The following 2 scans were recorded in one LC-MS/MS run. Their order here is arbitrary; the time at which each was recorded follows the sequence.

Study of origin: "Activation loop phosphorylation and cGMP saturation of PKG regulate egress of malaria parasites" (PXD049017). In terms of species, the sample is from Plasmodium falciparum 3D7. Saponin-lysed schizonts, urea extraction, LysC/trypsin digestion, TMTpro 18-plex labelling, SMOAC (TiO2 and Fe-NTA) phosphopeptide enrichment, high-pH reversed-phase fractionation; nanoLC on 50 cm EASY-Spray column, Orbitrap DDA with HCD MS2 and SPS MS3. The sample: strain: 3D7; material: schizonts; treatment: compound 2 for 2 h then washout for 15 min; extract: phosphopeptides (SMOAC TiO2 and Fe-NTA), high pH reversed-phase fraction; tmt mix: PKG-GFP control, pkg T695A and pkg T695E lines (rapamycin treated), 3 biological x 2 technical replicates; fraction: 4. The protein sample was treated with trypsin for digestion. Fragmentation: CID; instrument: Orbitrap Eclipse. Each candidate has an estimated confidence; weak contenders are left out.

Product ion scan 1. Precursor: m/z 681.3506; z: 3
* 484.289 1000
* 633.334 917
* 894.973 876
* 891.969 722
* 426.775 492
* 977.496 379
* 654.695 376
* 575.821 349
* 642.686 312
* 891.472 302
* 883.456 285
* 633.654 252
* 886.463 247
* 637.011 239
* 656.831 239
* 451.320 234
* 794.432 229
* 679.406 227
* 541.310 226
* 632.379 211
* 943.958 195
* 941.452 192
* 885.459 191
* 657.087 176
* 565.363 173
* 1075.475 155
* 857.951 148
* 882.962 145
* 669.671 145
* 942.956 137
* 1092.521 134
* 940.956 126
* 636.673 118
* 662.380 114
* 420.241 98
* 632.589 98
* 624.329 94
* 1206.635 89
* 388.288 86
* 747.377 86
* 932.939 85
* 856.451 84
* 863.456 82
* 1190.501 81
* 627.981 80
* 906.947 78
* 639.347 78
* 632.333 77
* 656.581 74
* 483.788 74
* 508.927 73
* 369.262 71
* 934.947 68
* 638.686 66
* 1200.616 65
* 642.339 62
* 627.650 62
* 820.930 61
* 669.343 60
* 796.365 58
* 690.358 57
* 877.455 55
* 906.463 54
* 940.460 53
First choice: [+304.2071]-K[+304.2071]DDNS[+79.9663]DNNK[+304.2071]
Certainty: 99%
Close rivals: -
Ion assignments: b1++ (369.262), b2++ (426.775), y1 (451.320), b3++ (484.289), b4++ (541.310), y2 (565.363), b5-H3PO4++ (575.821), b6-H3PO4++ (633.334), y3-NH3 (662.380), y3 (679.406), b7-H3PO4++ (690.358), b8-H3PO4++ (747.377), y4 (794.432), b8++ (796.365), y5-H3PO4 (863.456), y6-H3PO4 (977.496), y6 (1075.475), y7-H3PO4 (1092.521), y7 (1190.501)
RT: 34.3 min

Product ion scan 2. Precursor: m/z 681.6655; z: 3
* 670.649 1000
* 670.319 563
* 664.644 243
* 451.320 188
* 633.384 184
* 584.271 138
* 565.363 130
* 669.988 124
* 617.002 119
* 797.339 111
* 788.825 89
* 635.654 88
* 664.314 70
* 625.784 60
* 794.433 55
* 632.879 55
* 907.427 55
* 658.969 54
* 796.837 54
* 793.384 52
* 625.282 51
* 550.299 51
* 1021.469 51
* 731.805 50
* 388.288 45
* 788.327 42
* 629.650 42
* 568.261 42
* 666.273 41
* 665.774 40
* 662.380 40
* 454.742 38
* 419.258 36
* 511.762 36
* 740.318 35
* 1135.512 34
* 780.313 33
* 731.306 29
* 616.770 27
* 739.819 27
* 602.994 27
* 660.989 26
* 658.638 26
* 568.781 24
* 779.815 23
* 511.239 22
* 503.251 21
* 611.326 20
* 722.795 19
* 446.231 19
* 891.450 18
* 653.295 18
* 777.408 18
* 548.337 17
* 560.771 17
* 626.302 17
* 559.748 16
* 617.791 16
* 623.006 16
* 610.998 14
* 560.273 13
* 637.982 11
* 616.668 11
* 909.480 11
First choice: [+304.2071]-NMENNNNNDNNK[+304.2071]
Certainty: 99%
Close rivals: -
Ion assignments: b1 (419.258), y5-NH3++ (446.231), y1 (451.320), y5++ (454.742), y6-NH3++ (503.251), y6++ (511.762), y2-NH3 (548.337), b2 (550.299), y7-NH3++ (560.273), y7-NH3++ isotope (560.771), y2 (565.363), y7++ (568.781), y3-NH3 (662.380), y4-NH3 (777.408), b4 (793.384), y4 (794.433), y5-NH3 (891.450), b5 (907.427), b6 (1021.469), b7 (1135.512)
RT: 27.8 min